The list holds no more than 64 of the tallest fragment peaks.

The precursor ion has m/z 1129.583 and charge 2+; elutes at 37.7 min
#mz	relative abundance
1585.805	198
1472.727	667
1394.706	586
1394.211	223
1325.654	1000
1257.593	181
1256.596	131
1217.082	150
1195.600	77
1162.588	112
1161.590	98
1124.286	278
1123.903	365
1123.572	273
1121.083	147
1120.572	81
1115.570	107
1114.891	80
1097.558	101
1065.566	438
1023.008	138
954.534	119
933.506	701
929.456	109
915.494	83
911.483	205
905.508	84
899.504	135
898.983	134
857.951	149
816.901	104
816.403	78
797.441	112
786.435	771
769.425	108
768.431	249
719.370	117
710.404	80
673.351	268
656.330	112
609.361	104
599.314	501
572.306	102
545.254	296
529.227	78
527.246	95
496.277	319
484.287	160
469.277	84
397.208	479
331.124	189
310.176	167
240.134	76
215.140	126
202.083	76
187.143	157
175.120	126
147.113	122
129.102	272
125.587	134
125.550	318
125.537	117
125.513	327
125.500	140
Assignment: TLSNEKIFPMWNSTIVSYK
Chance of being right: 99%
PTMs: none; Formula: C104H160N24O30S; Share of listed intensity explained: 56%; Backbone bonds with an ion: 14 of 18; Protein's organism: Akkermansia muciniphila; Measured neutral mass: 2257.151 Da
Identified fragments:
| m/z | ion |
|---|---|
| 129.10 | y1-H2O |
| 147.11 | y1 |
| 187.14 | a2 |
| 202.08 | internal SN |
| 215.14 | b2 |
| 310.18 | y2 |
| 331.12 | internal SNE |
| 397.21 | y3 |
| 496.28 | y4 |
| 527.25 | b5-H2O |
| 545.25 | b5 |
| 609.36 | y5 |
| 656.33 | b6-NH3 |
| 673.35 | b6 |
| 710.40 | y6 |
| 768.43 | b7-H2O |
| 786.44 | b7 |
| 797.44 | y7 |
| 816.40 | b14-H2O²⁺ |
| 816.90 | b14-H2O²⁺ isotope |
| 905.51 | a8 |
| 911.48 | y8 |
| 915.49 | b8-H2O |
| 933.51 | b8 |
| 1097.56 | y9 |
| 1120.57 | p-H2O²⁺ |
| 1121.08 | p-H2O²⁺ isotope |
| 1161.59 | b10 |
| 1162.59 | b10 isotope |
| 1325.65 | y11 |
| 1472.73 | y12 |
| 1585.81 | y13 |

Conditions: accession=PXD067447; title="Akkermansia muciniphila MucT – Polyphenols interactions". Sample origin: Akkermansia muciniphila ATCC BAA-835. Sample details: strain: MucT (ATCC BAA-835); material: cells; medium: basal medium; treatment: vehicle control; time: 12 h. For digestion, trypsin was used. Instrument: Orbitrap Exploris 480 (fragmentation by HCD).